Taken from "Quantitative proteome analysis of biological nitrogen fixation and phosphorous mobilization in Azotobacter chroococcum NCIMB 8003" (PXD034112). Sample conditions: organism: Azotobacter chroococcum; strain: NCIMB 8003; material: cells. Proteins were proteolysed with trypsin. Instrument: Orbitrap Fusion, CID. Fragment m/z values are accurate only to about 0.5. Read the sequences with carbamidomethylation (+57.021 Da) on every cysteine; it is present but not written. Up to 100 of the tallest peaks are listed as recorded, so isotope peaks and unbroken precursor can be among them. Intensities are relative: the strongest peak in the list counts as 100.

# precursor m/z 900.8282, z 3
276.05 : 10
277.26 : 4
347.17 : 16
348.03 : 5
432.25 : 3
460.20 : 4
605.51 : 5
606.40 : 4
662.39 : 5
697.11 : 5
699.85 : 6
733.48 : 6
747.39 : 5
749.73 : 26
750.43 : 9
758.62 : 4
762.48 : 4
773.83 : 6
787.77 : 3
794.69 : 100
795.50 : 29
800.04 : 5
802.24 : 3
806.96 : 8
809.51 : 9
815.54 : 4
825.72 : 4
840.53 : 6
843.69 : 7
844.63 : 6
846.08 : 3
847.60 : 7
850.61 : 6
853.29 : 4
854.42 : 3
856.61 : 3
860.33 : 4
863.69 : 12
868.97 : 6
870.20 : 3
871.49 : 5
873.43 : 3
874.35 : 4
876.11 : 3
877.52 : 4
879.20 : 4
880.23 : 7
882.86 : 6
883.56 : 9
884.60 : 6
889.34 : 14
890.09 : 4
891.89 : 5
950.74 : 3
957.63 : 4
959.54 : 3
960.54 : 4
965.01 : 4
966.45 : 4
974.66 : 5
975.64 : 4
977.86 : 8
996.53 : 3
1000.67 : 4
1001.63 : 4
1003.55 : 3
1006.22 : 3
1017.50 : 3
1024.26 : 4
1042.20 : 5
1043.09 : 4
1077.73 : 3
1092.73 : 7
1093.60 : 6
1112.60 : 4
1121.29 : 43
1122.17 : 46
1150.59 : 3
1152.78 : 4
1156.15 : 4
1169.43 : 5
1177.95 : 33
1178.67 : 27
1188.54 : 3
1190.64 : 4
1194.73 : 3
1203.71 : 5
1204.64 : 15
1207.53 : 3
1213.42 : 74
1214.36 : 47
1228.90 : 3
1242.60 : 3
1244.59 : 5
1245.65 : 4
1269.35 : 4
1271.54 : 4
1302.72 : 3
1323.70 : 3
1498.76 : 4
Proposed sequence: FQAIGTEEVIDVRPADLLKPEMTK (prob. 99%)
Modifications: none | Error: +15.7 ppm | Explained intensity: 33% | Backbone bonds with an ion: 13 of 23 | Order not fixed by the main ion series: F1-Q2, E8-V9, P14-D16, K19-K24
Peak assignments: [(276.05, "b2"), (347.17, "b3"), (460.20, "b4"), (733.48, "y6"), (747.39, "b7"), (749.73, "y13^2"), (806.96, "y14^2"), (809.51, "y22^3"), (863.69, "y15^2"), (959.54, "y8"), (1042.20, "y18^2"), (1092.73, "y19^2"), (1121.29, "y20^2"), (1177.95, "y21^2"), (1203.71, "b11"), (1204.64, "y22-NH3^2 or y22-H2O^2"), (1213.42, "y22^2"), (1242.60, "y11"), (1302.72, "b12")]